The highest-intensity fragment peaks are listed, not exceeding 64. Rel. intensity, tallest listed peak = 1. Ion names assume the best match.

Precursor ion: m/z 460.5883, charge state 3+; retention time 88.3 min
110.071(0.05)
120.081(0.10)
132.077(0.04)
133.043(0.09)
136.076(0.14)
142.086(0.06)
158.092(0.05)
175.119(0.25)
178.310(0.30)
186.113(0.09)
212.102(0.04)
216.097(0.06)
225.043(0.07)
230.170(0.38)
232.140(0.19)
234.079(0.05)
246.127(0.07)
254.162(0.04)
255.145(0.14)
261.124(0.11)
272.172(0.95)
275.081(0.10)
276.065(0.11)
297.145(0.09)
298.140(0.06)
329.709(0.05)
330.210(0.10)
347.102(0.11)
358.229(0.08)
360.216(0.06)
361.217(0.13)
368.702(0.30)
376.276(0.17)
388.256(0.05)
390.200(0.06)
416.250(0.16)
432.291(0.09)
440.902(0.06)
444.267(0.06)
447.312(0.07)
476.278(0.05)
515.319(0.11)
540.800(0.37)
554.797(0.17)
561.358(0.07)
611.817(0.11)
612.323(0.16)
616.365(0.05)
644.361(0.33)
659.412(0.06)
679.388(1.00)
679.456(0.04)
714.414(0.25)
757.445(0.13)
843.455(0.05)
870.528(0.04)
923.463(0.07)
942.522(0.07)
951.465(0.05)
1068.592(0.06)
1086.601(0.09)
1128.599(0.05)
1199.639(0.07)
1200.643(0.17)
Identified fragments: 175.119 -> y1 +R, 272.172 -> y2 +P, 212.102 -> y3^2 +E[+21.9819], 368.702 -> y6^2 +ILS, 416.250 -> b1 +[+229.1629]-W, 515.319 -> b2 +V, 644.361 -> b3 +E, 757.445 -> b4 +I, 870.528 -> b5 +L, 158.092 -> y1-NH3, 254.162 -> y2-H2O, 255.145 -> y2-NH3, 388.256 -> a1, 616.365 -> a3, 230.170 -> cleaved tag
Possible identities: {"[+229.1629]-WVEILSEPR and a sodium ion in place of a proton (+21.982 Da), position not fixed by the fragments": "90%"}
Precursor neutral mass: 1378.743 Da

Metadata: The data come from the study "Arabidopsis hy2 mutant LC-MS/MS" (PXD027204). Sample organism: Arabidopsis thaliana. Experimental condition: strain: Col-4; material: seedlings; genotype: wild type; medium: half-strength Murashige and Skoog, 1% sucrose, agar; fraction: 5. Digestion was done with trypsin. Instrument: Orbitrap Fusion Lumos, HCD.